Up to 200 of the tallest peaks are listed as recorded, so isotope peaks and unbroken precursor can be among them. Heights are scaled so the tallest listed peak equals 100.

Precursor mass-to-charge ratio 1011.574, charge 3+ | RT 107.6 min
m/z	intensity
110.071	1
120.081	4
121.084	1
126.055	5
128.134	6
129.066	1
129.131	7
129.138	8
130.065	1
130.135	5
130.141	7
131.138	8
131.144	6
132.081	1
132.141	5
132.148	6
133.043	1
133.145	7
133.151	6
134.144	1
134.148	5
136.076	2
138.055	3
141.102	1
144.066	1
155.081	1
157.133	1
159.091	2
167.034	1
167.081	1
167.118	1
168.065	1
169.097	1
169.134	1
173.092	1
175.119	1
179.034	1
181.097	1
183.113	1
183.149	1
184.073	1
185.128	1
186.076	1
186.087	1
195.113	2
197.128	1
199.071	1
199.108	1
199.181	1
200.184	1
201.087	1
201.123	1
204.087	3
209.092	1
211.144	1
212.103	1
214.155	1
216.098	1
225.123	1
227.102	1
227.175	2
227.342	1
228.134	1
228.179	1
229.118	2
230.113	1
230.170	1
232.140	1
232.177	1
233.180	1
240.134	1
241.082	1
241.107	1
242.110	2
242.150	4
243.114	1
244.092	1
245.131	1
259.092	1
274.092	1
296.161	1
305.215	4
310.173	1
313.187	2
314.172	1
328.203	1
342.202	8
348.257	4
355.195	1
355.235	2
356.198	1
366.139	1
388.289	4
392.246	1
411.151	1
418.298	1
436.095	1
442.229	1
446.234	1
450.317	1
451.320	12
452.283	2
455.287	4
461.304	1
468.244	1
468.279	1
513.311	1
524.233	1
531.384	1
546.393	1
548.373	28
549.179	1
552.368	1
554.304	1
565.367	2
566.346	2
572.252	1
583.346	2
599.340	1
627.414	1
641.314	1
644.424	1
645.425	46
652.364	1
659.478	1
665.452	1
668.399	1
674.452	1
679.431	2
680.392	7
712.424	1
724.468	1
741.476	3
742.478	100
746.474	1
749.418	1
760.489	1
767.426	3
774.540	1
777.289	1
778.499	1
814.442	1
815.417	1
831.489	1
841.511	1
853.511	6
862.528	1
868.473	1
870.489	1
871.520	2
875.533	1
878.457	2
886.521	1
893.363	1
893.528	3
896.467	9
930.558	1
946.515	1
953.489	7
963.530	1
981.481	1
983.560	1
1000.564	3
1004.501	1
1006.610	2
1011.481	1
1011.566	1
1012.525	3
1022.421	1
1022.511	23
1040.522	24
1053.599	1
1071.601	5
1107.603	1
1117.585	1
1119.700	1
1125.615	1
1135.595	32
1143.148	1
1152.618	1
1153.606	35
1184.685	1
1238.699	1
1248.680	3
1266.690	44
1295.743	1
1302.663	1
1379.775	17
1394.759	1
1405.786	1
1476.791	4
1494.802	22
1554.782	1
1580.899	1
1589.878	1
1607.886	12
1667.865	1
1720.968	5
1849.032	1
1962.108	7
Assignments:
451.32 y1+ +K[+304.2071]
548.37 y2+ +P
645.43 y3+ +P
742.48 y4+ +P
871.52 y5+ +E
1000.56 y6+ +E
1071.60 y7+ +A
1184.69 y8+ +L
452.28 b1+ +[+304.2071]-F
565.37 b2+ +L
680.39 b3+ +D
767.43 b4+ +S
896.47 b5+ +E
953.49 b6+ +G
1040.52 b7+ +S
1153.61 b8+ +L
1266.69 b9+ +L
1379.78 b10+ +L
1494.80 b11+ +D
1607.89 b12+ +L
1720.97 b13+ +L
1849.03 b14+ +Q
1962.11 b15+ +L
627.41 y3-H2O+
724.47 y4-H2O+
853.51 y5-H2O+
1053.60 y7-H2O+
749.42 b4-H2O+
878.46 b5-H2O+
1022.51 b7-H2O+
1135.60 b8-H2O+
1248.68 b9-H2O+
1476.79 b11-H2O+
1589.88 b12-H2O+
868.47 a5+
1012.53 a7+
1125.62 a8+
1238.70 a9+
157.13 internal LA-CO
167.12 internal PP-CO
173.09 internal AE-CO
183.11 internal SL-H2O
185.13 internal LA
195.11 internal PP
199.11 internal EP-CO
199.18 internal LL-CO
201.09 internal AE
201.12 internal SL
209.09 internal EP-H2O
214.16 internal LQ-CO
227.10 internal EP
227.18 internal LL
229.12 internal LD
241.08 internal EE-H2O
242.15 internal LQ
259.09 internal EE
296.16 internal LAE-H2O
313.19 internal QLA
314.17 internal LAE
342.20 internal LLD
355.24 internal LLQ
442.23 internal QLAE
455.29 internal LLLD
120.08 Imm-F
305.22 cleaved tag
128.13 reporter
129.13 reporter
129.14 reporter
130.14 reporter
130.14 reporter
131.14 reporter
131.14 reporter
132.14 reporter
132.15 reporter
133.15 reporter
133.15 reporter
134.14 reporter
134.15 reporter
121.08 Imm-F 13C
200.18 internal LL-CO 13C
228.18 internal LL 13C
ID: [+304.2071]-FLDSEGSLLLDLLQLAEEPPPK[+304.2071]
Match probability: 99%
Modifications: a TMTpro tag on the N-terminus and a TMTpro tag on K22
Share of listed intensity explained: 85%
Cleavages seen: 21 of 21
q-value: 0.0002
Residues the ladder does not order: none

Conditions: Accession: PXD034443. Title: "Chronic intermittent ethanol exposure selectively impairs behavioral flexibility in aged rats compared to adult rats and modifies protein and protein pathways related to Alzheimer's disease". The sample was obtained from Rattus norvegicus. Conditions of this sample: material: hippocampus; time: aged (70 weeks old at start); tmt mix: ethanol gavage and water gavage rats; fraction: 7. Proteins were digested with trypsin. The spectra were recorded on Q Exactive HF.